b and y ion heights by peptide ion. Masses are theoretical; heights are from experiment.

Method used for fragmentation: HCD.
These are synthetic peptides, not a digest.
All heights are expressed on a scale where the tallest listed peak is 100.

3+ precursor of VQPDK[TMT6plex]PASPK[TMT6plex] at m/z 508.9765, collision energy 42
473.328; 100 y2
543.358; 86 y6++
649.398; 64 y8++
376.276; 53 y1
728.450; 49 y5
560.361; 40 y3
228.134; 24 b2
631.398; 21 y4
600.871; 16 y7++
237.168; 11 y2++

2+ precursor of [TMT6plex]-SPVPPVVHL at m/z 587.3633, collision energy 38
513.323; 100 b3
269.161; 82 y2
806.497; 39 b6
905.566; 25 b7
317.202; 15 b1
661.403; 10 y6
368.229; 8 y3
610.376; 5 b4
521.816; 4 b8++
414.255; 2 b2
564.350; 2 y5
707.429; 1 b5

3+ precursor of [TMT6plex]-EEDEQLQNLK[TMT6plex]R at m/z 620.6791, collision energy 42
175.119; 100 y1
603.282; 85 b3
860.383; 45 b5
732.325; 43 b4
359.213; 37 b1
629.377; 29 y8++
488.255; 24 b2
843.459; 16 b10++
564.856; 14 y7++
751.412; 11 y10++
973.468; 11 b6
323.234; 7 y3++
380.256; 7 y4++
686.891; 7 y9++
759.504; 7 y4
887.562; 7 y5
500.827; 6 y6++
266.692; 5 y2++
444.285; 5 y5++
1000.646; 5 y6
532.377; 4 y2
645.461; 3 y3
1128.705; 2 y7
1215.569; 1 b8

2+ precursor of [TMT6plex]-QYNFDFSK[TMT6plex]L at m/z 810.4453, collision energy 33
358.229; 100 b1
723.460; 95 y4
897.430; 88 b5
744.898; 61 b8++
1262.662; 38 y8
521.292; 33 b2
635.335; 28 b3
576.392; 27 y3
838.487; 23 y5
1099.599; 23 y7
985.556; 20 y6
489.360; 18 y2
782.403; 16 b4
1044.499; 14 b6
1131.531; 10 b7

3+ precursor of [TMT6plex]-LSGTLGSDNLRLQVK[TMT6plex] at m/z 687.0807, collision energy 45
376.276; 100 y1
588.355; 80 b4
343.254; 64 b1
475.344; 56 y2
960.520; 46 b8
550.361; 44 y7++
716.487; 43 y4
603.403; 42 y3
487.308; 33 b3
701.440; 33 b5
430.286; 32 b2
758.461; 31 b6
1074.563; 26 b9
858.994; 13 y14++
1099.715; 11 y7
1358.795; 10 y10
672.378; 9 b11++
1187.647; 9 b10
493.340; 6 y6++
679.901; 6 y10++
815.478; 6 y13++
1471.879; 6 y11
436.798; 4 y5++
792.949; 4 b13++
1301.774; 4 y9
736.443; 3 y11++
786.967; 3 y12++
872.588; 3 y5
1716.981; 3 y14
607.875; 2 y8++
842.483; 2 b14++
1456.832; 2 b12
651.391; 1 y9++
728.920; 1 b12++

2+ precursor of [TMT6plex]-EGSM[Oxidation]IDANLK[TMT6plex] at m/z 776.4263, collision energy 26
674.440; 100 y4
878.413; 73 b6
376.276; 33 y1
359.213; 27 b1
763.386; 19 b5
789.467; 19 y5
1193.640; 17 y9
902.551; 11 y6
603.403; 9 y3
489.360; 6 y2
503.266; 5 b3
650.302; 5 b4
949.450; 5 b7
1049.586; 5 y7
1176.577; 5 b9
416.234; 4 b2
1063.493; 4 b8

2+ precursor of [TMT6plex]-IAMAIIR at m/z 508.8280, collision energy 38
175.119; 100 y1
616.369; 94 b4
729.453; 55 b5
674.402; 35 y6
545.332; 32 b3
343.254; 24 b1
414.291; 20 b2
842.537; 9 b6
603.365; 8 y5
288.203; 7 y2
472.324; 6 y4
401.287; 3 y3

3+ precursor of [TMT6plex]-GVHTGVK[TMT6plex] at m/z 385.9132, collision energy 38
386.260; 100 b2
376.276; 57 y1
532.366; 42 y3
287.192; 32 b1
262.163; 25 b3++
475.344; 19 y2
523.319; 13 b3
633.413; 13 y4
312.687; 8 b4++
341.198; 7 b5++
390.732; 3 b6++
681.388; 2 b5